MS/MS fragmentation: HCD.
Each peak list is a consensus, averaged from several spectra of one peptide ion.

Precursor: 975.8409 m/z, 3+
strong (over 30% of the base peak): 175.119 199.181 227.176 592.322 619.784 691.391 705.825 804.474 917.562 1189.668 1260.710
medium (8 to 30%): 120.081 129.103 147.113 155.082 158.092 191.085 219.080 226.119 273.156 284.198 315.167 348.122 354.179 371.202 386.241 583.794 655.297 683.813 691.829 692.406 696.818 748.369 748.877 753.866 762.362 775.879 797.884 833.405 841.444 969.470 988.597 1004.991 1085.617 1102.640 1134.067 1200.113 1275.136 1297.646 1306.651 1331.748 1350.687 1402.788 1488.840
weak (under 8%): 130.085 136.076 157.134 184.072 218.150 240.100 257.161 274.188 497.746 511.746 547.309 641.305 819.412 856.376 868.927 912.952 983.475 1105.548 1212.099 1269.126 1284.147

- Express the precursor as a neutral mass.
  2924.501 Da, found by subtracting 1.00728 from the m/z and multiplying the difference by 3.

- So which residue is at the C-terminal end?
  R (arginine).

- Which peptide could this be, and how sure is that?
  IIGSGVGGITETDATLAAASNAILVGFNVR, carrying a potassium ion in place of a proton (+37.956 Da) at an undetermined site (very strong, 99%)

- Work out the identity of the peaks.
  175.119 -> y1 | 274.188 -> y2 | 592.322 -> y5 | 691.391 -> y6 | 804.474 -> y7 | 917.562 -> y8 | 988.597 -> y9 | 1102.640 -> y10 | 1189.668 -> y11 | 1260.710 -> y12 | 1331.748 -> y13 | 1402.788 -> y14 | 1200.113 -> y24 2+ | 227.176 -> b2 | 284.198 -> b3 | 158.092 -> y1-NH3 | 257.161 -> y2-NH3 | 371.202 -> y3-NH3 | 1085.617 -> y10-NH3 | 199.181 -> a2 | 315.167 -> int. IGSG | 120.081 -> imm. F | 692.406 -> y6 isotope